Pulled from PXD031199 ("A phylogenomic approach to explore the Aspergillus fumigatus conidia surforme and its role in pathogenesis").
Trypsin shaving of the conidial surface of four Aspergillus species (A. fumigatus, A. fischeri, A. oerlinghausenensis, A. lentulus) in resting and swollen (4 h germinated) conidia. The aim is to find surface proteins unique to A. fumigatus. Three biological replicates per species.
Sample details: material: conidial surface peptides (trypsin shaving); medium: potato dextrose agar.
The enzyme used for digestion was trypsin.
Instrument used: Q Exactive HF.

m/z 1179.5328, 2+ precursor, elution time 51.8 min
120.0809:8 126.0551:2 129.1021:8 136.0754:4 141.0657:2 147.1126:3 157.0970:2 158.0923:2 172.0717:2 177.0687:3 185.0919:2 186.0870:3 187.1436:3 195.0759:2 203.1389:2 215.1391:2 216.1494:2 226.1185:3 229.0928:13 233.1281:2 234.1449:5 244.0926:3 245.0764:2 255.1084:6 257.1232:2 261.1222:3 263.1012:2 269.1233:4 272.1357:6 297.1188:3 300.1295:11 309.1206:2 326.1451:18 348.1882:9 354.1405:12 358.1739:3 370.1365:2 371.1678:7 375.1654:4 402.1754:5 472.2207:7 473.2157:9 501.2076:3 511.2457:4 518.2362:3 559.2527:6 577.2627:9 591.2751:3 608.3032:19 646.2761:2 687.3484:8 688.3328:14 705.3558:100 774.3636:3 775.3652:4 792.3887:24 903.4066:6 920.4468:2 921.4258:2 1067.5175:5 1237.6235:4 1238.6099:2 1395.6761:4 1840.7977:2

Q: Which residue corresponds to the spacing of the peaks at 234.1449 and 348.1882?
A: That is a gap of 114.0433, so it matches asparagine (N) (residue mass 114.0429).

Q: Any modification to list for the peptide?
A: No modification to report.

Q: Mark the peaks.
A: y6 705.36, y7 792.39, y5 608.30, y6-NH3 688.33, b3 229.09, b5-NH3 354.14, b4 300.13, y3 348.19, y6-H2O 687.35, immonium F 120.08, y1-H2O 129.10, int. PPYN 472.22, b5 371.17, int. PPYNS 559.25, a4 272.14, y9 1067.52, y2 234.14, immonium Y 136.08, y11 1237.62, y4 511.25, y7-NH3 775.37, int. PYN 375.17, b6 518.24, int. PPY 358.17, int. NA 186.09, y5-NH3 591.28, int. PY 261.12, y1 147.11, b6-NH3 501.21, int. GGE 244.09, int. SP-CO 157.10, int. SP 185.09, y8 920.45, int. NAA 257.12, int. PY-CO 233.13, int. GN 172.07, int. NA-CO 158.09, int. FD 263.10

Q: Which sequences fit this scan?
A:
- GGNAAFDSGGEGTGLFQSPPYNSK (0.99)